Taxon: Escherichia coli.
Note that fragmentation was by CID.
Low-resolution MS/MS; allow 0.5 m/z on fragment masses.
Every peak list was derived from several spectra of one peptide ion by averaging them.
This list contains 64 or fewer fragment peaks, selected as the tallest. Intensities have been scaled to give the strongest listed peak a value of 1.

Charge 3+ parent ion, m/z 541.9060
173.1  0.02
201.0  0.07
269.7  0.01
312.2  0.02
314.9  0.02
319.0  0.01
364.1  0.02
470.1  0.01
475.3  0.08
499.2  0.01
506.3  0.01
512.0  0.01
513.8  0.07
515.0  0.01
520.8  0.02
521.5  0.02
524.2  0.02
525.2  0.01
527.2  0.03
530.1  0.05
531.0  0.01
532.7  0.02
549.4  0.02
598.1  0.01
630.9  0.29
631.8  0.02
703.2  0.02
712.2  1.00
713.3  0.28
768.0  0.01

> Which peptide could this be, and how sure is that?
AEYYASNDTAPEHR - 0.99

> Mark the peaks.
173.1 → a2+
201.0 → b2+
364.1 → b3+
475.3 → y12+++
513.8 → y9++
527.2 → b4+
630.9 → y11++
703.2 → y12-H2O++
712.2 → y12++

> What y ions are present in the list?
y9, y11 and y12.

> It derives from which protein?
Cytochrome c peroxidase Ccp (ccp, P37197), residues 156 to 169.